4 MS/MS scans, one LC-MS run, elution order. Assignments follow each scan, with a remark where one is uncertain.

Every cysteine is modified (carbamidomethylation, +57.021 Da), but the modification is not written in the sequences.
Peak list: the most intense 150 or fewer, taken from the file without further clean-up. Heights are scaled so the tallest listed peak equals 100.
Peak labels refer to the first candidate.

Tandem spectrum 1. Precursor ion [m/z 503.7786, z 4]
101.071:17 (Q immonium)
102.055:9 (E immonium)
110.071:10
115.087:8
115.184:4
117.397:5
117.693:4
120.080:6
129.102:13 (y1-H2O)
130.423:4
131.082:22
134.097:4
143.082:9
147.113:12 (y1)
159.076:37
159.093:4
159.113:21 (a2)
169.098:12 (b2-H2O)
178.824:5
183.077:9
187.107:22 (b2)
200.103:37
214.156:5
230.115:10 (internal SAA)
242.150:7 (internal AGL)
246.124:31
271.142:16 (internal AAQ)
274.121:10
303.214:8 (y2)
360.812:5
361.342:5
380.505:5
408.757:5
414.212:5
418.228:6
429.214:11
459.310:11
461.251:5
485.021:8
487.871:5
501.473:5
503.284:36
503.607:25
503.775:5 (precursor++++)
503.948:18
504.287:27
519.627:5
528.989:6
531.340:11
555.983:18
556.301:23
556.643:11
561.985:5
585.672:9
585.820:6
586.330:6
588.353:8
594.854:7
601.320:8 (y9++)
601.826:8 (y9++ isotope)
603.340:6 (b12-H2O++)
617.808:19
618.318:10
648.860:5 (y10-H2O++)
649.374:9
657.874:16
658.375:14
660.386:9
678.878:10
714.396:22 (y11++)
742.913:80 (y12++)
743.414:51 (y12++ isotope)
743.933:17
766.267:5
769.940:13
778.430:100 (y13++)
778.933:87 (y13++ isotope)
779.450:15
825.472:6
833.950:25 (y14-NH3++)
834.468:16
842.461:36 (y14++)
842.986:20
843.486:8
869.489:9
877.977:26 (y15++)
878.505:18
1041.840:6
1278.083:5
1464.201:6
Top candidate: VSAAQAGLLRQQEELDRK
Conf.: almost certain
Runners-up: none found
Explained intensity: 45% | Protein match: Secretory carrier-associated membrane protein 2 (SCAMP2, O15127) | Protein's organism: Homo sapiens

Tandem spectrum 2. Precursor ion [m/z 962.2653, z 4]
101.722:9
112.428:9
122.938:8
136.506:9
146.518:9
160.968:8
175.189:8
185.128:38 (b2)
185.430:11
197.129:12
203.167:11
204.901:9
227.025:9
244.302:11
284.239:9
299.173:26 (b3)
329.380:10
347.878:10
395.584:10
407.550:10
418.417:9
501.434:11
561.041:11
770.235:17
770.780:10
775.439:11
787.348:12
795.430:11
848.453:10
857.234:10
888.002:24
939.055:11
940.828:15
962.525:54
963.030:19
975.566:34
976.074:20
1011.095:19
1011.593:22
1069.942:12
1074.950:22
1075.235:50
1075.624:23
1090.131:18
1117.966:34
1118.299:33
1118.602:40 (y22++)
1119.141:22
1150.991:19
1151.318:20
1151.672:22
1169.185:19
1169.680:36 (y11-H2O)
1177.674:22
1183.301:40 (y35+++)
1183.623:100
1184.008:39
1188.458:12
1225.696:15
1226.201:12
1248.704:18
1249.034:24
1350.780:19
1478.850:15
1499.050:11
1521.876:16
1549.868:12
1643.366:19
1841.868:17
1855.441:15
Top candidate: IANPVEGSSGRQVTITGSAASISLAQYLINARLSSEKG
Conf.: about even
Runners-up: none found

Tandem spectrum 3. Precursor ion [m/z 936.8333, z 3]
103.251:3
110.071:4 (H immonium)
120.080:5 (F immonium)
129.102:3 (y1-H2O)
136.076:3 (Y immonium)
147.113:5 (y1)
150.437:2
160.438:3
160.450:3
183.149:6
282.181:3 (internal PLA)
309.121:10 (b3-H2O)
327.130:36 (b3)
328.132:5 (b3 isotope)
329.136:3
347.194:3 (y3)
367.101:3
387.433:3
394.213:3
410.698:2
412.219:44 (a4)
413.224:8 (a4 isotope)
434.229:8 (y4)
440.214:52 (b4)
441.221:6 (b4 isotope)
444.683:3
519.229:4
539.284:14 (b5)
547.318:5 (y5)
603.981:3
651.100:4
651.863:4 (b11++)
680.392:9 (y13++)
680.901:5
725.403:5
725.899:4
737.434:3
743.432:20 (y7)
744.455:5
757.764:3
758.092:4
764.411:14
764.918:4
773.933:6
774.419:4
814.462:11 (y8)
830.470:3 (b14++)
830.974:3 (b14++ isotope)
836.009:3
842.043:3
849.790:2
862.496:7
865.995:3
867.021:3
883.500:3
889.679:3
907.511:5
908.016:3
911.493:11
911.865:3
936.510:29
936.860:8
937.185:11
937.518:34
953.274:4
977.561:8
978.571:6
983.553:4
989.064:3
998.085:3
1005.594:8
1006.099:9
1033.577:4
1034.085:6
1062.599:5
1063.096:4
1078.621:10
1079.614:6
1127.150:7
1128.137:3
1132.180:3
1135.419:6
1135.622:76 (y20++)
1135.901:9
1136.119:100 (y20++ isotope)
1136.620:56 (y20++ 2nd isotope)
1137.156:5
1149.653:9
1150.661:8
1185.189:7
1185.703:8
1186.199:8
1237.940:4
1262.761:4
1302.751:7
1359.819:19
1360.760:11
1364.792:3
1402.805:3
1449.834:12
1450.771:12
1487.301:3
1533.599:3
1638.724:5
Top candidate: (pyro)-QTNLVPYPRIHFPLATYAPVISAEK
Conf.: highly likely
Runners-up: none found
Explained intensity: 51%

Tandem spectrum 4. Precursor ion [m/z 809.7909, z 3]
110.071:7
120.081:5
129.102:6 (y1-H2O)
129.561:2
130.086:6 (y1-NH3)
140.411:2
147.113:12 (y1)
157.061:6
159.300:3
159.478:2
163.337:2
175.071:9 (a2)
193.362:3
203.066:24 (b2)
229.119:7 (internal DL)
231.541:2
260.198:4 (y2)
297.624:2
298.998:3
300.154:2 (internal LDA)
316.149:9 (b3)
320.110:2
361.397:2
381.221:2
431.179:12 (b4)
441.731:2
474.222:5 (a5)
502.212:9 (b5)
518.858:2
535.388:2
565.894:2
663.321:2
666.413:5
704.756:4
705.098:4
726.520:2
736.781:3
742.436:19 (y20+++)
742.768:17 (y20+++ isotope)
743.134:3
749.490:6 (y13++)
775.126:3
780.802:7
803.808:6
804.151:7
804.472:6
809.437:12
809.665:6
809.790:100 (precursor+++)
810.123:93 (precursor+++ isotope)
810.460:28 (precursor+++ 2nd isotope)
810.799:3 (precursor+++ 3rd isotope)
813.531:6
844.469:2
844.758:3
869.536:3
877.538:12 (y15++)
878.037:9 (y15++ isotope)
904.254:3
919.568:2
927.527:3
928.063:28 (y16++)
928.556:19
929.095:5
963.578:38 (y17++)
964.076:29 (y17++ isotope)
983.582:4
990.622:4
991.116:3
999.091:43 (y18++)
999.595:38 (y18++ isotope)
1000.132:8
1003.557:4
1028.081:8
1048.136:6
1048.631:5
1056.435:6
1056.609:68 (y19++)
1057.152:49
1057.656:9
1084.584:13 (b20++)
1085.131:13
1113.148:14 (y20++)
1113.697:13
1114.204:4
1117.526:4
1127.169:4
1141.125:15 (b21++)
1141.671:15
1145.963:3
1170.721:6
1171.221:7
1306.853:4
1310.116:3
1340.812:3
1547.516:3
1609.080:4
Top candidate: SDLDAATQQLLSRGVRLTELLK
Conf.: highly likely
Runners-up: none found
Explained intensity: 65% | Protein match: ATP synthase F(1) complex subunit alpha, mitochondrial (ATP5F1A, P25705) | Protein's organism: Homo sapiens

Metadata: The sample comes from Homo sapiens. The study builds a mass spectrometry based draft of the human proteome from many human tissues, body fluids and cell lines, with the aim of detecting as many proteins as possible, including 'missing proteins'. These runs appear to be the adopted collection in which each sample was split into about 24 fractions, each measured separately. Spectra were acquired by HCD fragmentation.